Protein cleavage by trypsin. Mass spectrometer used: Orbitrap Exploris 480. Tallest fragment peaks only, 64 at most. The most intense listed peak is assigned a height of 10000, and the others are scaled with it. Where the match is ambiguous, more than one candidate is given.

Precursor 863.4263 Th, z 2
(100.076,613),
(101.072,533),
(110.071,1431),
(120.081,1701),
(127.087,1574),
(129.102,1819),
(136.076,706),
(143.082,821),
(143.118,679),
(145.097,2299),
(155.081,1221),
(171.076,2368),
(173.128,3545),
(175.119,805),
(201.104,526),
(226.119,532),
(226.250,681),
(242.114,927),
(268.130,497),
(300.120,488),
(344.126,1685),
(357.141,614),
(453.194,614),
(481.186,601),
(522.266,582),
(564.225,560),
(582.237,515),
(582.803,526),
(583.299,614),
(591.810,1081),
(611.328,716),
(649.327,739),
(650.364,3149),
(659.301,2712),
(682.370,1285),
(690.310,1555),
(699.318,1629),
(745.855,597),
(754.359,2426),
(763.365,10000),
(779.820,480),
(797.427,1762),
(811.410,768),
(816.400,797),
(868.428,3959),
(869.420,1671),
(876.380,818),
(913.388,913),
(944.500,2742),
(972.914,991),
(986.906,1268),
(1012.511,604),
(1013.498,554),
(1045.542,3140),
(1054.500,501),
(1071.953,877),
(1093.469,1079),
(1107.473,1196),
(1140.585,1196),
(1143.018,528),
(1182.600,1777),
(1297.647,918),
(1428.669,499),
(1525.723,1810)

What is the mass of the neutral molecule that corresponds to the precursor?
That works out to 1724.838 Da: (m/z − 1.00728) × 2.

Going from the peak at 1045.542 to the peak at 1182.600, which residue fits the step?
Taking the difference yields 137.058, in agreement with histidine (H), residue mass 137.059.

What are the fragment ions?
650.364 y5; 797.427 y6; 944.500 y7; 1045.542 y8; 1182.600 y9; 591.810 y9++; 1297.647 y10; 649.327 y10++; 1428.669 y11; 1525.723 y12; 763.365 y12++; 129.102 y1-H2O; 582.803 y9-H2O++; 583.299 y9-NH3++; 754.359 y12-H2O++; 173.128 a2; 344.126 int(PMD); 481.186 int(PMDH); 582.237 int(PMDHT); 110.071 immonium H; 120.081 immonium F; 136.076 immonium Y

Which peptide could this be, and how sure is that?
TVPMDHTFFPSYRK (confidence 0.99)

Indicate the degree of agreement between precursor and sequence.
Calculation gives m/z 863.4245, hence an error of +2.1 ppm.

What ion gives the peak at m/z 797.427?
The peak at m/z 797.427 is the ion y6, which here means the last 6 residues (FPSYRK), charge 1+.